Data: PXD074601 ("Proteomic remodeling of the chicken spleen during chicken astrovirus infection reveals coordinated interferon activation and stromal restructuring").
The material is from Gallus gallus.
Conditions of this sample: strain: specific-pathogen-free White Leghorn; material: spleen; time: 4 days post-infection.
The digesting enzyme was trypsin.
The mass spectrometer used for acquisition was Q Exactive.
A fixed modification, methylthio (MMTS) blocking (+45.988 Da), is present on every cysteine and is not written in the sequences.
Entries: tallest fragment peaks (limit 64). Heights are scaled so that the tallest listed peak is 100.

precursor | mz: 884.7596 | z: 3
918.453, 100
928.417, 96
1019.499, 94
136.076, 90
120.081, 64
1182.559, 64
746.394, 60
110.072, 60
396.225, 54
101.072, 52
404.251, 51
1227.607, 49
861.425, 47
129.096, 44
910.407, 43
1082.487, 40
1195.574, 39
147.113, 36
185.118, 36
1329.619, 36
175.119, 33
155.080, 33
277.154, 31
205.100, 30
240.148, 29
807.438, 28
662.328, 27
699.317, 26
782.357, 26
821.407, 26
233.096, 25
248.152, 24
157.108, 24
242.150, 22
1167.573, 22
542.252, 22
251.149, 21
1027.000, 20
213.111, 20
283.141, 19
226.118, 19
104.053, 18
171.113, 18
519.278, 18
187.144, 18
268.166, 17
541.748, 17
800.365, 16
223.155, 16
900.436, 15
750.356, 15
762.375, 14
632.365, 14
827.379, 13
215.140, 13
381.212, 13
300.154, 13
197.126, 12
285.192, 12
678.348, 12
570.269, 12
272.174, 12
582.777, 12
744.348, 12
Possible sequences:
* TMEVHTTQPGLQFYTGN[+0.9840]NLDGSLK, more likely than not
* TMEVHTTQPGLQFYTGNN[+0.9840]LDGSLK, less likely
These differ only in where the modification sits.
Protein's organism: Gallus gallus
Observed mass: 2651.257 Da
Peak annotations for the first candidate:
101.072 → immonium Q
104.053 → immonium M
110.072 → immonium H
120.081 → immonium F
136.076 → immonium Y
147.113 → y1
155.080 → PG internal
171.113 → GL internal
205.100 → a2
226.118 → QP internal
233.096 → b2
242.150 → LQ internal
268.166 → PGL internal
283.141 → QPG internal
396.225 → QPGL internal
404.251 → y4
519.278 → y5
541.748 → b10²⁺
542.252 → b10²⁺+i
582.777 → y11-H2O²⁺
632.365 → y6
662.328 → b12²⁺
699.317 → b6
746.394 → y7
782.357 → b7-H2O
800.365 → b7
861.425 → y8
900.436 → y9-H2O
910.407 → b8-H2O
918.453 → y9
928.417 → b8
1019.499 → y10
1082.487 → b10
1182.559 → y11
1195.574 → b11
1329.619 → y12